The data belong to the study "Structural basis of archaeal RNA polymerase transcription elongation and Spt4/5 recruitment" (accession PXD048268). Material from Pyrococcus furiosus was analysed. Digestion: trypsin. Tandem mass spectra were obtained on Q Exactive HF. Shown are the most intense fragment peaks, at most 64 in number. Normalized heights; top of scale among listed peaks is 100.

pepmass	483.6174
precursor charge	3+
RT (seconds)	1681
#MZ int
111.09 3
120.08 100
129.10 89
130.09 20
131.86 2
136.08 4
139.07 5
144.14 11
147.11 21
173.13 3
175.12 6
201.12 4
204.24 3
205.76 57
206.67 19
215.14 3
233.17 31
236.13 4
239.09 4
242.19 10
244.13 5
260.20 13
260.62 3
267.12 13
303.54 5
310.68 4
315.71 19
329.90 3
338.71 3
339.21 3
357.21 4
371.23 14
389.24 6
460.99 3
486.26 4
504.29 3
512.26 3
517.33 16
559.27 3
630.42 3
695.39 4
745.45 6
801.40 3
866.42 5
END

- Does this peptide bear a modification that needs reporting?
  The answer is no.

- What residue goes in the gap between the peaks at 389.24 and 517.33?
  Gap of 128.09 observed, consistent with residue mass 128.09 for lysine (K).

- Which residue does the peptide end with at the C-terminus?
  K = lysine.

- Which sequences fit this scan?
  FLKDTVDIKEIK
Confidence: secure

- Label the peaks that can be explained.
  - 120.08: imm F
- 129.10: y1-H2O
- 147.11: y1
- 173.13: int. TV-CO
- 201.12: int. TV
- 233.17: a2
- 242.19: y2-H2O
- 244.13: b4-NH3 2+
- 260.20: y2
- 315.71: y5 2+
- 357.21: int. LKD
- 371.23: y3-H2O
- 389.24: y3
- 486.26: int. DIKE
- 504.29: b4
- 517.33: y4
- 630.42: y5
- 745.45: y6
- 801.40: b7-H2O